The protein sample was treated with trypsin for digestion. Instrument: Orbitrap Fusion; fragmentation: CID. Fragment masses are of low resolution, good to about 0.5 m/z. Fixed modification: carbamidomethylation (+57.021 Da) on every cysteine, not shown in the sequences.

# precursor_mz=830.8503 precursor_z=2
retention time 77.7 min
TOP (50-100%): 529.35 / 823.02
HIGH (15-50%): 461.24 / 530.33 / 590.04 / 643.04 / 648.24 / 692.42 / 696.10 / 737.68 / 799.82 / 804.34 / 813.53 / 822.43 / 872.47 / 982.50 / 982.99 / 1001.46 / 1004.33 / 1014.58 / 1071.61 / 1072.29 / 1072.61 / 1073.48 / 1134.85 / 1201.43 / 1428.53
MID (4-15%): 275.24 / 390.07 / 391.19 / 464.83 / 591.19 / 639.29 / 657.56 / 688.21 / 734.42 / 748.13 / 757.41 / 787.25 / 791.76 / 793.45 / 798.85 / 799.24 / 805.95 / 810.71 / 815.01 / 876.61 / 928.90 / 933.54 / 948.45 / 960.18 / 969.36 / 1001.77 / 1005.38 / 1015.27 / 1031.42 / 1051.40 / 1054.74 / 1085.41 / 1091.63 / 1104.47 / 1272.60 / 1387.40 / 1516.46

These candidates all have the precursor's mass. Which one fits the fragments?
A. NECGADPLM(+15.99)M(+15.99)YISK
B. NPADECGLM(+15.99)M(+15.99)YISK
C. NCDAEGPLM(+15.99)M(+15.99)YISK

(C)

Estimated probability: 99%
Annotation: 275.24: b2 | 390.07: b3 | 461.24: b4 | 590.04: b5 | 591.19: b5 13C | 639.29: y5-H2O | 657.56: y5 | 804.34: y6 | 1004.33: b9 | 1005.38: b9 13C | 1014.58: y8 | 1071.61: y9